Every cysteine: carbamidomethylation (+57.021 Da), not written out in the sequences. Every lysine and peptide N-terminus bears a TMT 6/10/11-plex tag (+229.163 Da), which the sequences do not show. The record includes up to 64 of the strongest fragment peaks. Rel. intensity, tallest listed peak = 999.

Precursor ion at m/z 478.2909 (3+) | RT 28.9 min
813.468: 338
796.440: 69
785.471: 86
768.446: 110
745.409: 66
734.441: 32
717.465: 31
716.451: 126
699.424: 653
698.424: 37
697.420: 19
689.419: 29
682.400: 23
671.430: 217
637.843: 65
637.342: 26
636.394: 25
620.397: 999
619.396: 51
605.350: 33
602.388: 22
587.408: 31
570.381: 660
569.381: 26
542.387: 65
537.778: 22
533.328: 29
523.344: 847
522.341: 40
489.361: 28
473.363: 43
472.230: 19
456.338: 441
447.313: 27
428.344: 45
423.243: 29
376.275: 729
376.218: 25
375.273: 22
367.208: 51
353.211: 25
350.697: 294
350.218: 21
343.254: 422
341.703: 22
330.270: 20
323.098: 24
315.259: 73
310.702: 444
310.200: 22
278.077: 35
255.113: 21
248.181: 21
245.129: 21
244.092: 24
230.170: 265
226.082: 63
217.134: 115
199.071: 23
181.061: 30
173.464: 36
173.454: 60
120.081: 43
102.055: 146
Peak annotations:
y(1) +K 376.275
y(2) +F 523.344
y(3) +P 620.397
y(3)^2+ 310.702
y(4) +N 734.441
b(1) +L 343.254
b(2) +L 456.338
b(3) +N 570.381
b(4) +E 699.424
b(5) +N 813.468
y(3)-H2O 602.388
y(5)-H2O^2+ 423.243
b(4)-NH3 682.400
b(5)-NH3 796.440
a(1) 315.259
a(2) 428.344
a(3) 542.387
a(4) 671.430
a(5) 785.471
internal-PF-CO 217.134
internal-NE-H2O 226.082
internal-NE 244.092
internal-PF 245.129
E immonium 102.055
F immonium 120.081
tag ion 230.170
Proposed peptide: LLNENPFK (0.99)
Modified residues: only the fixed ones
Share of listed intensity explained: 81%
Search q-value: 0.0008
Protein: A-kinase anchor protein 4 (AKAP4, Q5JQC9)
Location: 637-644
Measured neutral mass: 1431.851 Da

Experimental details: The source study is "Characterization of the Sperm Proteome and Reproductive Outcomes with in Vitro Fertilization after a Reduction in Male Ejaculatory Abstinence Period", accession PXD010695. Taxon: Homo sapiens. Conditions of this sample: material: sperm from semen; clinical group: normal. Digest: trypsin. Instrument: Orbitrap Fusion (fragmentation by HCD).